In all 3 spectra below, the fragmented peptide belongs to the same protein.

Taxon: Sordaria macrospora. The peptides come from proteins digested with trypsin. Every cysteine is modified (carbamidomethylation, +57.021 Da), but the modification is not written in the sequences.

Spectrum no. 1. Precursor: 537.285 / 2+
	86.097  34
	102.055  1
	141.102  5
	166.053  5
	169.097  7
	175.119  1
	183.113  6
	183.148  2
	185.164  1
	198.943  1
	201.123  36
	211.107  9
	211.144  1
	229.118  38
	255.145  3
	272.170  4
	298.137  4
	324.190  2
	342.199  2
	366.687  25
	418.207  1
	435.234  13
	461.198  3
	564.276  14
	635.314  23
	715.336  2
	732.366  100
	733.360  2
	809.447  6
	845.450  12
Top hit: EVLPAEYPR
Estimated confidence: 0.99
Next best: none
Fragment annotation: {"y1": 175.119, "y2": 272.170, "y3": 435.234, "y4": 564.276, "y5": 635.314, "y6": 732.366, "y6(2+)": 366.687, "y7": 845.450, "b2": 229.118, "b3": 342.199, "y2-NH3": 255.145, "y3-NH3": 418.207, "y6-NH3": 715.336, "b2-H2O": 211.107, "b3-H2O": 324.190, "a1": 102.055, "a2": 201.123, "internal PA-CO": 141.102, "internal PA": 169.097, "internal LP-CO": 183.148, "internal LP": 211.144, "internal PAE": 298.137, "imm(L/I)": 86.097}

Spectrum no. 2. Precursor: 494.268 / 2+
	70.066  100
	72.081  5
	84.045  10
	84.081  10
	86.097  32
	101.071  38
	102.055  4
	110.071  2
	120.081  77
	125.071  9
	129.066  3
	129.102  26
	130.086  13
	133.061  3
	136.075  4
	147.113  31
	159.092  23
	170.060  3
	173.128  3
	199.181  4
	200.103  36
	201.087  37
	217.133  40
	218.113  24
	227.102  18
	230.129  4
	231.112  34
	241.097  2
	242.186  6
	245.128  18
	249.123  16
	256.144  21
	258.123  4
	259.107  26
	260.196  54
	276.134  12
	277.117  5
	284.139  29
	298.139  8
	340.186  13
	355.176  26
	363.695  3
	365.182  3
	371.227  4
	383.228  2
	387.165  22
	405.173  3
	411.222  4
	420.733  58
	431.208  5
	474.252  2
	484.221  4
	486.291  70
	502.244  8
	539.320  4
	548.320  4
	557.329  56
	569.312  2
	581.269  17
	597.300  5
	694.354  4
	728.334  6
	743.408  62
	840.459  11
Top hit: FPWAPEIK
Estimated confidence: 0.99
Next best: none
Fragment annotation: {"y1": 147.113, "y2": 260.196, "y4": 486.291, "y5": 557.329, "y6": 743.408, "y7": 840.459, "y7(2+)": 420.733, "b2": 245.128, "b3": 431.208, "b4": 502.244, "b6": 728.334, "y1-H2O": 129.102, "y1-NH3": 130.086, "y2-H2O": 242.186, "y3-H2O": 371.227, "y5-H2O": 539.320, "y6-NH3(2+)": 363.695, "a2": 217.133, "a4": 474.252, "internal PE": 227.102, "internal WA-CO": 230.129, "internal PW-CO": 256.144, "internal WA": 258.123, "internal PW": 284.139, "internal APE": 298.139, "internal PEI": 340.186, "internal PWA": 355.176, "internal APEI": 411.222, "internal WAPE": 484.221, "internal PWAPE": 581.269, "internal PWAPEI": 694.354, "imm(P)": 70.066, "imm(E-H2O)": 84.045, "imm(K-NH3)": 84.081, "imm(L/I)": 86.097, "imm(E)": 102.055, "imm(F)": 120.081, "imm(W)": 159.092}

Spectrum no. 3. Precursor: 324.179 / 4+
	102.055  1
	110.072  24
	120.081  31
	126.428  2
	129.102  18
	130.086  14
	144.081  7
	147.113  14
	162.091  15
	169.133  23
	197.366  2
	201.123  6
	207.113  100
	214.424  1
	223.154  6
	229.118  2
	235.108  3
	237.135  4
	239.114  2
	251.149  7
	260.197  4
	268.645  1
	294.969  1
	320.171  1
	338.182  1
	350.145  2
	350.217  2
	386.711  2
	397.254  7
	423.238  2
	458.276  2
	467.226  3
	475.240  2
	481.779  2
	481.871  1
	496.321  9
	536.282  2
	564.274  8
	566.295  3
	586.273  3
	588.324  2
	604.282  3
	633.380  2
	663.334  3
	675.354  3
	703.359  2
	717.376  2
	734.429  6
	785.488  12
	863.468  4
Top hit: SFPVETHVHIK
Estimated confidence: 0.99
Next best: none
Fragment annotation: {"y1": 147.113, "y2": 260.197, "y3": 397.254, "y4": 496.321, "y5": 633.380, "y6": 734.429, "y7": 863.468, "y8(2+)": 481.779, "b2": 235.108, "y1-H2O": 129.102, "y1-NH3": 130.086, "y7-H2O(2+)": 423.238, "a2": 207.113, "internal VE-CO": 201.123, "internal HI-CO": 223.154, "internal VE": 229.118, "internal HV": 237.135, "internal TH": 239.114, "internal HI": 251.149, "internal THV-H2O": 320.171, "internal THV": 338.182, "internal VHI": 350.217, "internal VETH": 467.226, "internal THVH": 475.240, "internal PVETH": 564.274, "imm(E)": 102.055, "imm(H)": 110.072, "imm(F)": 120.081}

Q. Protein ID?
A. Homoserine kinase (SMACR_07850, A0A8S8ZLQ3).

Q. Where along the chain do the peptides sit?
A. SFPVETHVHIK (92-102), FPWAPEIK (211-218), EVLPAEYPR (235-243).

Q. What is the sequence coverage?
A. 28 of 359 residues, which is 8%.